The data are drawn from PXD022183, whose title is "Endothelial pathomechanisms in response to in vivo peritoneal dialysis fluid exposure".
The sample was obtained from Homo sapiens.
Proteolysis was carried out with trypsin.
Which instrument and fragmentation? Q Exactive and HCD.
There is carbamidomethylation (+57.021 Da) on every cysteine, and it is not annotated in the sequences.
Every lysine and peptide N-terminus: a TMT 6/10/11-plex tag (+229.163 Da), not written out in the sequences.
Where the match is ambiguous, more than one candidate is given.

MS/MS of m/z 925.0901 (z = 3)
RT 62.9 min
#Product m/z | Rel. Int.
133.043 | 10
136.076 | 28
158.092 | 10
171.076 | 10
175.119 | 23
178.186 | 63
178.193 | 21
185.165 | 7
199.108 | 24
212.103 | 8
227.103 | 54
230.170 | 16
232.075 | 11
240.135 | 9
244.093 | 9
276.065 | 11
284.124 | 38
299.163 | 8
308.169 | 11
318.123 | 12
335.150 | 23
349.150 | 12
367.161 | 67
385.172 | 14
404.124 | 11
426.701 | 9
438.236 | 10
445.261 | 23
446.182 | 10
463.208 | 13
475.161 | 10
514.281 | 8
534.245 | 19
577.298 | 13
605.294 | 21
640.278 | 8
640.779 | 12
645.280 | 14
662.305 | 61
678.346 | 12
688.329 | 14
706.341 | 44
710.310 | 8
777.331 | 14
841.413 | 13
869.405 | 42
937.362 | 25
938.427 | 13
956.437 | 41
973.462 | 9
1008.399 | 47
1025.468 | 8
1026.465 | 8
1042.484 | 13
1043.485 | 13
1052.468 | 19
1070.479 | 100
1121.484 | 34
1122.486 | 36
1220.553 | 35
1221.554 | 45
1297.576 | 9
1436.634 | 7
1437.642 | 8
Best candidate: SQCTYSNPEGTVVLACDQAQCR
ID confidence: confident, 99%
Mods: only the fixed ones | Mass error: +0.6 ppm | Intensity explained: 79% | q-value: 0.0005
Interpreted peaks: 133.043 (imm. C(cam)), 136.076 (imm. Y), 158.092 (y(1)-NH3), 175.119 (y(1)), 199.108 (internal-PE-CO), 212.103 (internal-NP), 227.103 (internal-PE), 230.170 (intact tag), 232.075 (internal-AC), 244.093 (internal-DQ), 276.065 (internal-CD), 284.124 (internal-PEG), 318.123 (y(2)-NH3), 335.150 (y(2)), 385.172 (internal-PEGT), 404.124 (internal-CDQ), 445.261 (b(2)), 446.182 (y(3)-NH3), 463.208 (y(3)), 475.161 (internal-ACDQ), 534.245 (y(4)), 577.298 (a(3)), 605.294 (b(3)), 645.280 (y(5)-NH3), 662.305 (y(5)), 678.346 (a(4)), 688.329 (b(4)-H2O), 706.341 (b(4)), 777.331 (y(6)), 841.413 (a(5)), 869.405 (b(5)), 937.362 (y(7)), 938.427 (b(6)-H2O), 956.437 (b(6)), 1008.399 (y(8)), 1025.468 (y(18)-H2O^2), 1042.484 (a(7)), 1043.485 (a(7) 13C), 1052.468 (b(7)-H2O), 1070.479 (b(7)), 1121.484 (y(9)), 1122.486 (y(9) 13C), 1220.553 (y(10)), 1221.554 (y(10) 13C), 1436.634 (b(11)-H2O), 1437.642 (b(11)-H2O 13C)